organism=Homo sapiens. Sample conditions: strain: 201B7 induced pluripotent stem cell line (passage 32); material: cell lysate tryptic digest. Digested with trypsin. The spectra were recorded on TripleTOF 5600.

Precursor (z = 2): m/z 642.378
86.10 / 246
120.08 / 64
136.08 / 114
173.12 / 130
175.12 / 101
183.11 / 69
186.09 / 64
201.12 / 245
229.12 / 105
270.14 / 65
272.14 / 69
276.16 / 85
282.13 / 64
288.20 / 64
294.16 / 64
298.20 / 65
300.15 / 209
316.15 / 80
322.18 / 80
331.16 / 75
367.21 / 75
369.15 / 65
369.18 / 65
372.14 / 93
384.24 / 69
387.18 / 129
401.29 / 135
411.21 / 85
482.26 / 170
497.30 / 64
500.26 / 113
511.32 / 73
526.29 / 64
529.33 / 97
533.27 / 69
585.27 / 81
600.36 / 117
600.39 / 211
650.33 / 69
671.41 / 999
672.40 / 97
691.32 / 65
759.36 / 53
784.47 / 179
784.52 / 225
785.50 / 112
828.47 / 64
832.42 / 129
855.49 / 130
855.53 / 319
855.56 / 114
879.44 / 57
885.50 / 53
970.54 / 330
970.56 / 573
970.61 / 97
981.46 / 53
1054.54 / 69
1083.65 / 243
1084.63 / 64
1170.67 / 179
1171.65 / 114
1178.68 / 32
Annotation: 288.20 y2, 401.29 y3, 529.33 y4, 600.39 y5, 671.41 y6, 784.52 y7, 855.53 y8, 970.56 y9, 1083.65 y10, 1170.67 y11, 201.12 b2, 500.26 b5, 384.24 y7-NH3++, 482.26 b5-H2O, 229.12 ID internal, 300.15 IDA internal, 316.15 SID internal, 387.18 SIDA internal, 86.10 immonium L/I
Sequence: LSIDAIAAQLLR
Certainty: confident
Modified residues: none; Elemental formula: C57H102N16O17; Share of listed intensity explained: 53%; Bonds covered: 10 of 11; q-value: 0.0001; Protein match: RAB11-binding protein RELCH (RELCH, Q9P260); Location: 92-103; Taxon: Homo sapiens; Neutral mass: 1282.741 Da; Residues the ladder does not order: L11-R12